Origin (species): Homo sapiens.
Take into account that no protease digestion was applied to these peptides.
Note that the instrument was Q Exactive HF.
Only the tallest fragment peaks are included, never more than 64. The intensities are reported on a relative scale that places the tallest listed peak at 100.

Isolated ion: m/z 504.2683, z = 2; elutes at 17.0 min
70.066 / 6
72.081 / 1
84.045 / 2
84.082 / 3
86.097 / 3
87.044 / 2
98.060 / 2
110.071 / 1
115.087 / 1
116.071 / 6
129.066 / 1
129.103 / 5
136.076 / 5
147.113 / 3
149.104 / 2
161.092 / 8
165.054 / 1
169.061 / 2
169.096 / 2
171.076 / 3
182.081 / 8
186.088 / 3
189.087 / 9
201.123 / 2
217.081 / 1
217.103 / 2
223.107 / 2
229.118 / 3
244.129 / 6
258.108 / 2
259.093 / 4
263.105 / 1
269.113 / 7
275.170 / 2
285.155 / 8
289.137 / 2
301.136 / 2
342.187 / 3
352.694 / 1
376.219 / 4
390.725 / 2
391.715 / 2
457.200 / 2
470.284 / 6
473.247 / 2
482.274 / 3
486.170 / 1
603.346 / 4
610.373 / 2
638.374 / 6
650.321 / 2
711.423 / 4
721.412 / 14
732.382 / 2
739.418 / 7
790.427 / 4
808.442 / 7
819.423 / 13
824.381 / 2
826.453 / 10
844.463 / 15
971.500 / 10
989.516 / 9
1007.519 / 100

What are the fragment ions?
  721.41 b7-H2O+
  826.45 b8+
  182.08 y1+
  269.11 y2+
  808.44 b8-H2O+
  739.42 b7+
  638.37 b6+
  70.07 immonium P
  470.28 b4+
  136.08 immonium Y
  711.42 a7+
  186.09 b2+
  84.08 immonium K-NH3
  342.19 b3+
  169.06 b2-NH3+
  84.05 immonium Q-NH3
  275.17 b5-H2O++

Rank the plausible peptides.
GQRKPATSY - very strong